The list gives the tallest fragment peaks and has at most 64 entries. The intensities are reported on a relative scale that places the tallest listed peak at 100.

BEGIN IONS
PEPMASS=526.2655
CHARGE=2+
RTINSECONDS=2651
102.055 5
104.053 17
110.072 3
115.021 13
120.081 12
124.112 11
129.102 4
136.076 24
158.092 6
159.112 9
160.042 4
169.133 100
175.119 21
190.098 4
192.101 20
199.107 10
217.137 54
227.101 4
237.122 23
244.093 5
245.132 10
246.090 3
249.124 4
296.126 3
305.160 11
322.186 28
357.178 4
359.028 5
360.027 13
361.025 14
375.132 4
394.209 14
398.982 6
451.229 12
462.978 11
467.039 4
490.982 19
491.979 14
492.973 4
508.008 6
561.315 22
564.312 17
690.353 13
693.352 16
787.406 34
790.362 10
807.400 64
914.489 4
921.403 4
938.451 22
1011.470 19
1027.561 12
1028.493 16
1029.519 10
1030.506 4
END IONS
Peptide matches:
1) LMNEIEFR: firm
Elemental formula: C46H74N12O14S; Error: -0.4 ppm; Bond coverage: 7 of 7; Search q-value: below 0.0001; Protein match: Myopalladin (MYPN, Q86TC9); Taxon: Homo sapiens; Residues whose order the peaks leave open: none
Ion assignments: y6 = 807.400, a2 = 217.137, y2 = 322.186, y7 = 938.451, y1 = 175.119, y4 = 564.312, immonium M = 104.053, y5 = 693.352, y3 = 451.229, immonium F = 120.081, y2-NH3 = 305.160, b2 = 245.132, y6-NH3 = 790.362, y1-NH3 = 158.092, immonium E = 102.055, int. MNE = 375.132, int. NEI = 357.178, y7-NH3 = 921.403

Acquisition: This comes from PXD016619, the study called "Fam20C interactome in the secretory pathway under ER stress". The biological material was derived from Homo sapiens. Conditions of this sample: strain: HepG2; material: cells; genotype: FLAG-tagged Fam20C overexpression; extract: anti-FLAG immunoprecipitation, in-gel digest. Digestion was done with trypsin. Instrument: Q Exactive (fragmentation by HCD).